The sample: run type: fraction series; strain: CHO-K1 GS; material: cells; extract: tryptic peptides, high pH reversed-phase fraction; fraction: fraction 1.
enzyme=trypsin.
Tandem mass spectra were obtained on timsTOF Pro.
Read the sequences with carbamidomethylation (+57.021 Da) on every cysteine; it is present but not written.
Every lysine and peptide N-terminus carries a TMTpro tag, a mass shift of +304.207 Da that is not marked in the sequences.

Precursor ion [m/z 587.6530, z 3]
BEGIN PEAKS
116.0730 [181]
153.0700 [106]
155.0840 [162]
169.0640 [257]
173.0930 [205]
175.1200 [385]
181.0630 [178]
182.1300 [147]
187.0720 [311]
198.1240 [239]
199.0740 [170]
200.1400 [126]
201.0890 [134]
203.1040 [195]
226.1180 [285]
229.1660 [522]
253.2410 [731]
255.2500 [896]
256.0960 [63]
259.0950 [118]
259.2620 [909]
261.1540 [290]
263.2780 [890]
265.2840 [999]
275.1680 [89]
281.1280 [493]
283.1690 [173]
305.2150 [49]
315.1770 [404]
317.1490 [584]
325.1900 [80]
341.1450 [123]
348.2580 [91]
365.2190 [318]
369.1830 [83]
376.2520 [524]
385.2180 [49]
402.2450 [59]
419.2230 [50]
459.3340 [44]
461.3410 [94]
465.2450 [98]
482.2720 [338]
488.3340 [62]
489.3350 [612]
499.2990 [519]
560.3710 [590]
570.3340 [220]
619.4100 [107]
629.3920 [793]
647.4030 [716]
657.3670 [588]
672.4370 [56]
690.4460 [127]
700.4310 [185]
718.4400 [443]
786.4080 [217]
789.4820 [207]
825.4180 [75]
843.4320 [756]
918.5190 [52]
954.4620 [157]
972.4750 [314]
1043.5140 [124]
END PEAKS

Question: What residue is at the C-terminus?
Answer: The residue is arginine (R).

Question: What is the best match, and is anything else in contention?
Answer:
1. AIASAAEGESAPQVR (prob. 99%)

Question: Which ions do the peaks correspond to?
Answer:
629.3920	b4-H2O
843.4320	y8
647.4030	b4
489.3350	b2
560.3710	b3
657.3670	y6
376.2520	b1
499.2990	y4
718.4400	b5
175.1200	y1
482.2720	y4-NH3
972.4750	y9
187.0720	int. EG
226.1180	int. PQ
198.1240	int. PQ-CO
570.3340	y5
786.4080	y7
789.4820	b6
700.4310	b5-H2O
954.4620	y9-H2O
690.4460	a5
1043.5140	y10
619.4100	a4
461.3410	a2
348.2580	a1
825.4180	y8-H2O
402.2450	y3
918.5190	b7
305.2150	whole tag
385.2180	y3-NH3

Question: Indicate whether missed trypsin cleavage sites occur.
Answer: None.

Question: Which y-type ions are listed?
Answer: y1, y3, y4, y5, y6, y7, y8, y9 and y10.

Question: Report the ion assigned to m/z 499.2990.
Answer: m/z 499.2990 is identified as y4, representing the last 4 residues (PQVR), charge 1+.

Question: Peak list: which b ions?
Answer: b1, b2, b3, b4, b5, b6 and b7.